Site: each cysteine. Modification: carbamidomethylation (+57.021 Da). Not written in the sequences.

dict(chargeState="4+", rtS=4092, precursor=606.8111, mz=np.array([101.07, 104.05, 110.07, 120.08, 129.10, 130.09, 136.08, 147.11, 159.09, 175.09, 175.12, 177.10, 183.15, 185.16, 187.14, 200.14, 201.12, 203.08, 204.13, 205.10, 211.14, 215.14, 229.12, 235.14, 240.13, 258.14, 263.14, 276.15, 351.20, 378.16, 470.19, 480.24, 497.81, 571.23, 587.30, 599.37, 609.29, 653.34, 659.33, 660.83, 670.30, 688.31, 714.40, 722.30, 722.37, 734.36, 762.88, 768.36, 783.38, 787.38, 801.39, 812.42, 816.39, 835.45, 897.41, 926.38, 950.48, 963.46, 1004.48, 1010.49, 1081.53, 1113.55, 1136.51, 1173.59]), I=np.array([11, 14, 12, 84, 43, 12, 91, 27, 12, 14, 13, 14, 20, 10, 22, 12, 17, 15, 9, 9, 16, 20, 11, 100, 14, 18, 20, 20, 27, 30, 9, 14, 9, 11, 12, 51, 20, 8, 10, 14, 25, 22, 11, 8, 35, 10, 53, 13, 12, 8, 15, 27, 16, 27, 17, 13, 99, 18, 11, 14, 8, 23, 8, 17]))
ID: EKDDVTIVGFFSDEKDPLLEK
Confidence: 0.98
Could also be: none found
Modified residues: none | Elemental formula: C109H170N24O38 | Error: +1.9 ppm | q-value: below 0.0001 | Measured neutral mass: 2423.215 Da | Order taken from the database: E1-K2, D3-T6, S12-K15, P17-L19
Peak identities:
ion	m/z
y1 +K	147.11
y2 +E	276.15
y5 +PLL	599.37
y6 +D	714.40
y10	1173.59
y10(2+)	587.30
y11(2+) +F	660.83
y12(2+) +F	734.36
y13(2+) +G	762.88
y14(2+) +V	812.42
b2 +EK	258.14
b6	688.31
b7 +I	801.39
b16(3+)	609.29
y1-18	129.10
y1-17	130.09
b2-18	240.13
b4-18	470.19
b6-18	670.30
b7-18	783.38
imm. F	120.08

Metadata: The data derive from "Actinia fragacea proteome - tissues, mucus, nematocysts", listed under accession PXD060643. The sample is from Actinia fragacea. Cleaved with trypsin. Recorded on Q Exactive HF.